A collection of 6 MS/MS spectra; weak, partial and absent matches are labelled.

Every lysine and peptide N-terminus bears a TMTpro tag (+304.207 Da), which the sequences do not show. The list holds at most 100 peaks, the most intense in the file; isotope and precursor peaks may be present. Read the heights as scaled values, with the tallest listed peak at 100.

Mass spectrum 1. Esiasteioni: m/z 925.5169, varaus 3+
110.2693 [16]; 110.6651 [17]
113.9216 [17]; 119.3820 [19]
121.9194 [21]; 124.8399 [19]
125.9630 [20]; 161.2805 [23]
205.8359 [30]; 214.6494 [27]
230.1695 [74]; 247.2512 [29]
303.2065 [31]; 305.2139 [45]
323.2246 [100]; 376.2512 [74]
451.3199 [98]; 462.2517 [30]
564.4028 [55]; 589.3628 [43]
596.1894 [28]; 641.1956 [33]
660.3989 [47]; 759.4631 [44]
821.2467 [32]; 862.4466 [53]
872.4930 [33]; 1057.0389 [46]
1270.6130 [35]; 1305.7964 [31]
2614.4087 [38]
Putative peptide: unidentified

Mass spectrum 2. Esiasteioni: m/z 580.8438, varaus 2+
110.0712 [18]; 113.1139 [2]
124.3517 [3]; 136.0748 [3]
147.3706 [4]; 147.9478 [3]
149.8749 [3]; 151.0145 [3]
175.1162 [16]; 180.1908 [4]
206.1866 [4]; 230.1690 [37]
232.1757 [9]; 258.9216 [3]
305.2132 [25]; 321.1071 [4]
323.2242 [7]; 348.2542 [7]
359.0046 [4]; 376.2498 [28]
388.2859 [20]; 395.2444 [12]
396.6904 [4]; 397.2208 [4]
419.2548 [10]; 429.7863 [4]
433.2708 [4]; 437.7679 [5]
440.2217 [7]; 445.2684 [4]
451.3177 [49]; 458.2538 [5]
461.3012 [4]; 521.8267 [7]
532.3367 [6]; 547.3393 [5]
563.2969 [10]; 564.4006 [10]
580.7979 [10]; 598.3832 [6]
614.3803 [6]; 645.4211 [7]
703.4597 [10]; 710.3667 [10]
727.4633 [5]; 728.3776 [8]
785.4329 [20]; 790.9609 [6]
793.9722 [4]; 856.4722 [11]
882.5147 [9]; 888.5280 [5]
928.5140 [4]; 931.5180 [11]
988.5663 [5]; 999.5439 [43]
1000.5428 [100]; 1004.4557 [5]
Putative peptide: no peptide assigned

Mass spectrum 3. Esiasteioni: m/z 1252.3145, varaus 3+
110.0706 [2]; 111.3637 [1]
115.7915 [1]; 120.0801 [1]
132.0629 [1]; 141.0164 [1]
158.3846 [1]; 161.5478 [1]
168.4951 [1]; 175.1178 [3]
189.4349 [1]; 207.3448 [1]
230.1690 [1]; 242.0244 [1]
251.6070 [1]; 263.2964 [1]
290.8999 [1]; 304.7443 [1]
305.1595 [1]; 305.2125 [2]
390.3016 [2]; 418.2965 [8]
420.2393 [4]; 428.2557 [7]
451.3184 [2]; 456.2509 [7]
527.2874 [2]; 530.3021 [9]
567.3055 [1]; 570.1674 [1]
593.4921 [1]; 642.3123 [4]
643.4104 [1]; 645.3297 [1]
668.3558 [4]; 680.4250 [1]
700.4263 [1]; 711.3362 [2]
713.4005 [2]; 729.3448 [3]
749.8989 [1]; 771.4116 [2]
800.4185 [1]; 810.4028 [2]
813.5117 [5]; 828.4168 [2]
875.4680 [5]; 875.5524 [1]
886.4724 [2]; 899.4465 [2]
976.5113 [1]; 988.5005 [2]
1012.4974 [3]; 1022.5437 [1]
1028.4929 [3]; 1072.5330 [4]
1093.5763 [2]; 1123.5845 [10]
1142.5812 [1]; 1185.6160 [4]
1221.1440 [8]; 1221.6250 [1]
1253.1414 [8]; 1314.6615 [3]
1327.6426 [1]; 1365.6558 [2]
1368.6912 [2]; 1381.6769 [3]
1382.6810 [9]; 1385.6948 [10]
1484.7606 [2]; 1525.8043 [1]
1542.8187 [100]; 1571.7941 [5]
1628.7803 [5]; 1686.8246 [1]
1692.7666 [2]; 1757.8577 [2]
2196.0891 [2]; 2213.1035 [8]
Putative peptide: not identified

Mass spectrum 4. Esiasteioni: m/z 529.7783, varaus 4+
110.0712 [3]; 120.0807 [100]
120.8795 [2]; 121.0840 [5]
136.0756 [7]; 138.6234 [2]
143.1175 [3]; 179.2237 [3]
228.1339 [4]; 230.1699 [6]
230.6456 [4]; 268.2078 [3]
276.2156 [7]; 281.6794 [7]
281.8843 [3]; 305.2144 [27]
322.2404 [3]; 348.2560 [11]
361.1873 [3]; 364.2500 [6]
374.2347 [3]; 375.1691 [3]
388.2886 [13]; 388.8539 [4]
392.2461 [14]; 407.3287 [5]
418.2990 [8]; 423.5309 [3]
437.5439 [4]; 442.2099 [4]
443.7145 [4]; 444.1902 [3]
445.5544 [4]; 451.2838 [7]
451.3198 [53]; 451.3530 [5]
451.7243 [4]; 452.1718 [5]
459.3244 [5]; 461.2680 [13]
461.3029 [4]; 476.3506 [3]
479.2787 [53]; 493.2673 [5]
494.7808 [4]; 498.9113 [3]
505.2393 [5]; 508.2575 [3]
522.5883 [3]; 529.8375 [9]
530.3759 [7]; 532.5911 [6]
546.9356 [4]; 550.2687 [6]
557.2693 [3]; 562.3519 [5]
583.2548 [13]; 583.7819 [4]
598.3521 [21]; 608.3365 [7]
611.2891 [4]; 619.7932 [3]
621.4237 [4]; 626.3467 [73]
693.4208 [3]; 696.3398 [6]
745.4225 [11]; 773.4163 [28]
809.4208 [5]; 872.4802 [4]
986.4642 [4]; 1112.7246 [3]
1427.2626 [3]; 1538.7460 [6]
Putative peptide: not identified

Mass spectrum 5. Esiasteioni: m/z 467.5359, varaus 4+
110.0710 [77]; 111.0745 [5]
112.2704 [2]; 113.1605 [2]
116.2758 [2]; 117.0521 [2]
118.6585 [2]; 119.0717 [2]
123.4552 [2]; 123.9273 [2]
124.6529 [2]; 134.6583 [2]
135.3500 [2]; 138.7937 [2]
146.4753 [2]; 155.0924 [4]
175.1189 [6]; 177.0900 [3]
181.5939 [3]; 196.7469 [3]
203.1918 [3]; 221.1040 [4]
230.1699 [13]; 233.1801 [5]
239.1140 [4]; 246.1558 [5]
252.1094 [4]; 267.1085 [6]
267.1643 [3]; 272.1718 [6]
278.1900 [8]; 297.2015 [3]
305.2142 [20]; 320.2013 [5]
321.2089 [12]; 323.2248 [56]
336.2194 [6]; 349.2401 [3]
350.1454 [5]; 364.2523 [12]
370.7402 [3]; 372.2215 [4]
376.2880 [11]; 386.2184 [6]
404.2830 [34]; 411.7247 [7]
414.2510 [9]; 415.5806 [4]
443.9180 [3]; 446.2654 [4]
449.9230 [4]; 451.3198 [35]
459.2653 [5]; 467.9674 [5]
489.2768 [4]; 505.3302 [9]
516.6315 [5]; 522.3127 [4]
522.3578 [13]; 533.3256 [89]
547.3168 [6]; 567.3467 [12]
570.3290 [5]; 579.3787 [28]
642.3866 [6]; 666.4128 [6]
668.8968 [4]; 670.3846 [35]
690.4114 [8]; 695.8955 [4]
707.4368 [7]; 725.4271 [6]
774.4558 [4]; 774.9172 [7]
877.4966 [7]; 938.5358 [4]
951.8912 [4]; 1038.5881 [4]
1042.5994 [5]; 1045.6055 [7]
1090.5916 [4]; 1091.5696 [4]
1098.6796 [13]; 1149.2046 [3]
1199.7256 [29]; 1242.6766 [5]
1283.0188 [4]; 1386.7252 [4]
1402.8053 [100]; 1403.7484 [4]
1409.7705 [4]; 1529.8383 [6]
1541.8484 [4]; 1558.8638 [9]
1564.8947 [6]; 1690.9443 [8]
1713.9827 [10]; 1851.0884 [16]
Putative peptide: unidentified

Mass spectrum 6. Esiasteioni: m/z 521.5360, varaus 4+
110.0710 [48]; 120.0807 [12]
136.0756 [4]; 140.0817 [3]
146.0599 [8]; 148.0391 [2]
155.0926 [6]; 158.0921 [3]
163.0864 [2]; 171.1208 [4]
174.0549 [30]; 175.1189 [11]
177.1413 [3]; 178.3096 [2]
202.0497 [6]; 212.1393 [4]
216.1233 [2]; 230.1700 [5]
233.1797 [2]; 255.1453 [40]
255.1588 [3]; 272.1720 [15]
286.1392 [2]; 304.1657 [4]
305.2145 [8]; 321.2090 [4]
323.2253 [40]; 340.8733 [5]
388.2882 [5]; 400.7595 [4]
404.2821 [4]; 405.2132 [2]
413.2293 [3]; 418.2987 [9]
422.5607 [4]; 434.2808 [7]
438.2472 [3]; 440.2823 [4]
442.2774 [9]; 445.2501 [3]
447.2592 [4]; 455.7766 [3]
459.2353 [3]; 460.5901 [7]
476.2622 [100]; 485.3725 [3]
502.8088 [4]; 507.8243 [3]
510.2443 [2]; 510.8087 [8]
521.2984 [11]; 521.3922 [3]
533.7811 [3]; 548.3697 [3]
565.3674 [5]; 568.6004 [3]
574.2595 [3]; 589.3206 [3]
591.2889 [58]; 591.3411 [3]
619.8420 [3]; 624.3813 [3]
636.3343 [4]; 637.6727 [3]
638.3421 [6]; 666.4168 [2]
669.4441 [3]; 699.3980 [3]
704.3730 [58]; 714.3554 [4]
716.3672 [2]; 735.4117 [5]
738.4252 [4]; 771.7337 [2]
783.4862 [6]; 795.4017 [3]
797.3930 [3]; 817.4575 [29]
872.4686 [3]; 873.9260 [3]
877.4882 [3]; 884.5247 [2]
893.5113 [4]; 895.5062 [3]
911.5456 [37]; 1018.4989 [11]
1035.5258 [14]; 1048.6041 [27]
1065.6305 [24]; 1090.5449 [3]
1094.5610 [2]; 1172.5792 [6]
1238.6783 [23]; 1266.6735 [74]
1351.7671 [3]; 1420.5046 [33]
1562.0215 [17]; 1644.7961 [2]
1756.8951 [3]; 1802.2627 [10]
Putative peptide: not identified

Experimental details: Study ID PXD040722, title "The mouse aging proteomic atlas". The sample originates from Mus musculus. Protein cleavage by trypsin. Spectrometer: Orbitrap Fusion Lumos.